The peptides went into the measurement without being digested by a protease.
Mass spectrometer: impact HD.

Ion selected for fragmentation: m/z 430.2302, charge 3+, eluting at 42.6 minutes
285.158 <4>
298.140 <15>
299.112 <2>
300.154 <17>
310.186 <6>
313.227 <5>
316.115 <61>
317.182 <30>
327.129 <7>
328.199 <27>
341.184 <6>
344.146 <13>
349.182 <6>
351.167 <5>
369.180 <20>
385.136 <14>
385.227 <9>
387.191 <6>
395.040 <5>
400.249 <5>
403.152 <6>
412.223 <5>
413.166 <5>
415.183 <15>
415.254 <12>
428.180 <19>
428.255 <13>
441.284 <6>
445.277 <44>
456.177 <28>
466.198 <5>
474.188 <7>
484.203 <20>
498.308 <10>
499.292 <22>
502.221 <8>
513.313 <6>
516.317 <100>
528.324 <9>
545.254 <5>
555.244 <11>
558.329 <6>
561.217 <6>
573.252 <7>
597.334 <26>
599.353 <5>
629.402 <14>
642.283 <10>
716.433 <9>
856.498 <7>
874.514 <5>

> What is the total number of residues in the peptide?
13 amino acid residues.

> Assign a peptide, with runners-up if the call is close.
{"ADEVSASLAKQGL": "99%"}

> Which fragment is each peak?
300.154 is y3-NH3+; 313.227 is int. LAK; 316.115 is b3+; 317.182 is y3+; 328.199 is int. AKQ; 344.146 is int. DEV; 385.227 is y8-H2O++; 387.191 is a4+; 415.183 is b4+; 428.255 is y4-NH3+; 441.284 is int. LAKQ; 445.277 is y4+; 484.203 is b5-H2O+; 499.292 is y5-NH3+; 502.221 is b5+; 516.317 is y5+; 555.244 is b6-H2O+; 573.252 is b6+; 629.402 is y6+; 642.283 is b7-H2O+; 716.433 is y7+; 856.498 is y9-H2O+; 874.514 is y9+

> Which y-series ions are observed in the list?
y3, y4, y5, y6, y7 and y9.

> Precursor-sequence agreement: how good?
The theoretical m/z is 430.2296, which gives an error of +1.3 ppm.

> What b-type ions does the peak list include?
b3, b4, b5 and b6.

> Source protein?
Microtubule-associated protein (Cadr_000019613, A0A5N4D0Z7), residues 865 to 877.